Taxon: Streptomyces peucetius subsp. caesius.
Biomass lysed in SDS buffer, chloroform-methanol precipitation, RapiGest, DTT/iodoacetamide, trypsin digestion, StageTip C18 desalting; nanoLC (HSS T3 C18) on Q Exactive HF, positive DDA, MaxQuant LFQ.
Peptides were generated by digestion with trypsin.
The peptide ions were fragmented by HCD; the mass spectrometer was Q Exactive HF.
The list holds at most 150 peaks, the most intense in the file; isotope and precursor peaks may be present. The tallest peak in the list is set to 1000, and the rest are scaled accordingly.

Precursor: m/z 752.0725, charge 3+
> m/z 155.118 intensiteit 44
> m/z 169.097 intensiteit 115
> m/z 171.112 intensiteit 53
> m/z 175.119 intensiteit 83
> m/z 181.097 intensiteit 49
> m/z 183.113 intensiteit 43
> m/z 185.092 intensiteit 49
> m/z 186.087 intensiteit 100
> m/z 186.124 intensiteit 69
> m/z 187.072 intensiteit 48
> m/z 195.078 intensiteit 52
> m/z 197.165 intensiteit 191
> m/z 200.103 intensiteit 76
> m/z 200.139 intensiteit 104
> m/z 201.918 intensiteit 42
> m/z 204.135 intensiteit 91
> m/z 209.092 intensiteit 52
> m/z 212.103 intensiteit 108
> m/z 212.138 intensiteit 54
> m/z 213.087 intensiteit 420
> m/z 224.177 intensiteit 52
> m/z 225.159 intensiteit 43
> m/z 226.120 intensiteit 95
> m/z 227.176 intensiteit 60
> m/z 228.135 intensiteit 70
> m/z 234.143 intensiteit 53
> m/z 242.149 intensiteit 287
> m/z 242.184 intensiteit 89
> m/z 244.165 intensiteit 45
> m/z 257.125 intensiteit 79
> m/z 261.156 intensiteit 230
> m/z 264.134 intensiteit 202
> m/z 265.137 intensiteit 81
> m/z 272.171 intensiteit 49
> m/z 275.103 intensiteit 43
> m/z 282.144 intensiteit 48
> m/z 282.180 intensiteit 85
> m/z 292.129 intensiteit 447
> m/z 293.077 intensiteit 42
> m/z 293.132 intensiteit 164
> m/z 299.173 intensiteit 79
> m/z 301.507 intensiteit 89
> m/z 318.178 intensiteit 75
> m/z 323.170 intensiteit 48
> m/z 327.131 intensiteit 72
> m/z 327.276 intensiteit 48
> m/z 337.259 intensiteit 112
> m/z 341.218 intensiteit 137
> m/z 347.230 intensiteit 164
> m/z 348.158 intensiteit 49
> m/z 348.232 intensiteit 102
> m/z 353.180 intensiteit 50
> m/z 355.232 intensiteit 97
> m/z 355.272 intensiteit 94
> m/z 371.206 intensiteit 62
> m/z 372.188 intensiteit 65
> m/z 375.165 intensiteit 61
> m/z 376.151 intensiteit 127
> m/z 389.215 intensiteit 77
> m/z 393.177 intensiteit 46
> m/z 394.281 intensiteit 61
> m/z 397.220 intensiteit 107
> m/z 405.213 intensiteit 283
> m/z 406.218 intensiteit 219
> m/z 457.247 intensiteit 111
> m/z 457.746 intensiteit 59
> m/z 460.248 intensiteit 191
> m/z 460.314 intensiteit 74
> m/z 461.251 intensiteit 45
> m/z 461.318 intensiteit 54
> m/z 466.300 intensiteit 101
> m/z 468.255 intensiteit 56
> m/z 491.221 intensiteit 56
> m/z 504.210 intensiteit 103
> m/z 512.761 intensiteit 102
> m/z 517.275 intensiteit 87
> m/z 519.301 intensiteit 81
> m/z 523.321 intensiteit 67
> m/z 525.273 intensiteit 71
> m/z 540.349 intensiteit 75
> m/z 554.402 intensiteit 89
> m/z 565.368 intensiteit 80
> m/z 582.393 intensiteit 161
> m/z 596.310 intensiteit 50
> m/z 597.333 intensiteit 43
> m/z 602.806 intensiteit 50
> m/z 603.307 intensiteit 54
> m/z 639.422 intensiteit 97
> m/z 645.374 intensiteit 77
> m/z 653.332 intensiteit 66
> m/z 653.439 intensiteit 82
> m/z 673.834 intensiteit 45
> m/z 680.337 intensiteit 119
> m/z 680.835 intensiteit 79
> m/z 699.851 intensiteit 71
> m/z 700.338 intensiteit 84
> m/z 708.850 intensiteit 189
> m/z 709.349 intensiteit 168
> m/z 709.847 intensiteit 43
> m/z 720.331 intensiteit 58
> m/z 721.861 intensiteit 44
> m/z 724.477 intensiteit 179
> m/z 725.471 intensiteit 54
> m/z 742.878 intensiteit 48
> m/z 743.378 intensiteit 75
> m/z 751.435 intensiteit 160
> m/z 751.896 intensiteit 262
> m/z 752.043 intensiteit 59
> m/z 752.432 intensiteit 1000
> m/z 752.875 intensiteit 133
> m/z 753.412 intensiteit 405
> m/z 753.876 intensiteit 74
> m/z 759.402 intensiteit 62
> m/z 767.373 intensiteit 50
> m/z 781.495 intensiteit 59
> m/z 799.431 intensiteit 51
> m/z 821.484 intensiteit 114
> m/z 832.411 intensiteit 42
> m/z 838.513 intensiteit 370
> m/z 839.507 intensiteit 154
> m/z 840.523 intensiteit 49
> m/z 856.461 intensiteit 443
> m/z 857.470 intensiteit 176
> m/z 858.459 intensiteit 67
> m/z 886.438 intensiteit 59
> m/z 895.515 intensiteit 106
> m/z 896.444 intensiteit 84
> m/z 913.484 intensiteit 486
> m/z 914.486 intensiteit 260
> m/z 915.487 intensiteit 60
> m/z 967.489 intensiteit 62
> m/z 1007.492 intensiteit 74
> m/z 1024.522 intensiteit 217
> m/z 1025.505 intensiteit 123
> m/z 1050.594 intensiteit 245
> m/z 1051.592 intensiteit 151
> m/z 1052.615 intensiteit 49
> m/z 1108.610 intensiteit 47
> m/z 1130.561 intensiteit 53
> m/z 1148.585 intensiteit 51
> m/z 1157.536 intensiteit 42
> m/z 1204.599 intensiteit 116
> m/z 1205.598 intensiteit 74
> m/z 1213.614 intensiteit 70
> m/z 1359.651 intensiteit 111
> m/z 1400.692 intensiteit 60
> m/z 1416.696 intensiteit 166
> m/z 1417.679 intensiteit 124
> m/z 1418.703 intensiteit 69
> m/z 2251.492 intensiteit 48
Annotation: 171.11 (internal VA) | 185.09 (internal PD-CO) | 186.09 (internal AN) | 200.10 (internal AQ) | 200.14 (internal QV-CO) | 212.10 (internal NP) | 213.09 (internal PD) | 224.18 (b2-H2O) | 225.16 (b2-NH3) | 227.18 (internal LI) | 228.14 (internal QV) | 242.15 (internal IQ) | 242.18 (b2) | 257.13 (internal AAN) | 261.16 (y2) | 264.13 (internal YQ-CO) | 265.14 (internal YQ-CO 13C) | 292.13 (internal YQ) | 293.13 (internal YQ 13C) | 299.17 (internal QVA) | 327.13 (internal NPD) | 327.28 (a3) | 337.26 (b3-H2O) | 341.22 (internal IQV) | 355.23 (internal LIQ) | 355.27 (b3) | 371.21 (y3-H2O) | 372.19 (y3-NH3) | 376.15 (internal PDY) | 389.22 (y3) | 397.22 (internal PNK(cam)) | 457.25 (y8++) | 457.75 (y8++ 13C) | 460.25 (y4) | 461.25 (y4 13C) | 466.30 (b4-NH3) | 468.26 (internal PNK(cam)A) | 504.21 (internal PDYQ) | 512.76 (y9-NH3++) | 554.40 (a5) | 565.37 (b5-NH3) | 582.39 (b5) | 602.81 (y10++) | 603.31 (y10++ 13C) | 645.37 (y5) | 653.44 (b6) | 699.85 (y12-H2O++) | 700.34 (y12-NH3++) | 708.85 (y12++) | 709.35 (y12++ 13C) | 709.85 (y12++ 13C2) | 724.48 (b7) | 759.40 (y6) | 821.48 (b8-NH3) | 838.51 (b8) | 856.46 (y7) | 857.47 (y7 13C) | 886.44 (y16++) | 896.44 (y8-NH3) | 913.48 (y8) | 914.49 (y8 13C) | 915.49 (y8 13C2) | 1024.52 (y9-NH3) | 1050.59 (b10) | 1051.59 (b10 13C) | 1204.60 (y10) | 1205.60 (y10 13C) | 1416.70 (y12)
Candidate: KLIQVAANPDYQGPNK(cam)AQNK 75%
Neutral mass: 2253.196 Da